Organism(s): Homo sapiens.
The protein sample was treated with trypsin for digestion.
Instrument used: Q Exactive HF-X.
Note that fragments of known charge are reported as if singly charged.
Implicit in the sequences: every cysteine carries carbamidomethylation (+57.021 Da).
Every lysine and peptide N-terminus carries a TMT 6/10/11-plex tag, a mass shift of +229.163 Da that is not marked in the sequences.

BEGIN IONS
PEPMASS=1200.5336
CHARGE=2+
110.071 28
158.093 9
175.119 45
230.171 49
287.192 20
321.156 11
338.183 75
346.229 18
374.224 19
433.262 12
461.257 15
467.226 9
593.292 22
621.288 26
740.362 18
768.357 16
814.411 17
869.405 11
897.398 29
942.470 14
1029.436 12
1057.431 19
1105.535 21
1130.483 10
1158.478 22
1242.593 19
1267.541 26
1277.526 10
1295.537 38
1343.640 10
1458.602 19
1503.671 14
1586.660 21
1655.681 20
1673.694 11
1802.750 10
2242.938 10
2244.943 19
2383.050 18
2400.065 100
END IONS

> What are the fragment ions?
y1: 175.12
y2: 338.18
y3: 467.23
y6: 814.41
y7: 942.47
y8: 1105.54
y9: 1242.59
y10: 1343.64
y11: 1503.67
b1: 287.19
b2: 374.22
b3: 461.26
b4: 621.29
b5: 768.36
b6: 897.40
b7: 1057.43
b8: 1158.48
b9: 1295.54
b10: 1458.60
b11: 1586.66
b12: 1673.69
y1-NH3: 158.09
y2-NH3: 321.16
b9-H2O: 1277.53
b12-H2O: 1655.68
b13-H2O: 1802.75
a2: 346.23
a3: 433.26
a4: 593.29
a5: 740.36
a6: 869.41
a7: 1029.44
a8: 1130.48
a9: 1267.54
precursor: 2400.07
H immonium: 110.07
intact tag: 230.17

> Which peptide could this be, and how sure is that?
GSSCFECTHYQSFLEYR (confidence 99%)

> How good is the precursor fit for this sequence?
The calculated m/z comes out at 1200.5330, for an error of +0.5 ppm.

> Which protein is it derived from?
Catechol O-methyltransferase (COMT, P21964), residues 235 to 251.

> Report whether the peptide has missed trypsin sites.
Missed cleavages: none.

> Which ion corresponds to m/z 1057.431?
That's b7 at m/z 1057.431, in other words the first 7 residues (GSSCFEC), charge 1+.